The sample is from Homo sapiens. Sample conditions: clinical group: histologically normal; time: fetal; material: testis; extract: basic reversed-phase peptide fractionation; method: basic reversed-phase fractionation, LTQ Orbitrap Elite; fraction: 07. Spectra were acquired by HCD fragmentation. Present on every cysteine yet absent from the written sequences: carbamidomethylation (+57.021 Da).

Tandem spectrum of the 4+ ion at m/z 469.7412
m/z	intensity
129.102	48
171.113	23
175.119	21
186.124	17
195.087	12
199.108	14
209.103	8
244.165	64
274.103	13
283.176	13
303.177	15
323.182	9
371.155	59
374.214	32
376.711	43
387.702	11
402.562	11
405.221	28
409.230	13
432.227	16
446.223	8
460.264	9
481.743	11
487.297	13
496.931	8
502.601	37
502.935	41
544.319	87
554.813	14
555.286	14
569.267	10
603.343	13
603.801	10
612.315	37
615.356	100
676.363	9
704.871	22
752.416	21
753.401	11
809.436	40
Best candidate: PTGDPGKNGDKGHAGLAGAR
Confidence: 0.99
Modified residues: none
Calculated monoisotopic mass: 1874.9347 Da
Precursor mass error: +0.5 ppm
Intensity explained: 75%
Bonds covered: 13 of 19
Protein match: Collagen alpha-2(I) chain (COL1A2, P08123)
Residues the ladder does not order: P1-T2, G3-D4, N8-K11, G18-A19
Annotation: 171.113 = a2, 175.119 = y1, 186.124 = internal GK, 195.087 = internal GH, 199.108 = b2, 209.103 = internal HA, 274.103 = internal TGD, 283.176 = internal PGK, 303.177 = y3, 323.182 = internal KGH, 371.155 = b4, 374.214 = y4, 376.711 = y8^2, 405.221 = y9^2, 487.297 = y5, 502.601 = y16^3, 502.935 = y16^3 isotope, 544.319 = y6, 569.267 = internal PGKNGD, 603.801 = y13-NH3^2, 612.315 = y13^2, 615.356 = y7, 676.363 = y14^2, 704.871 = y15^2, 752.416 = y8, 753.401 = y16^2, 809.436 = y9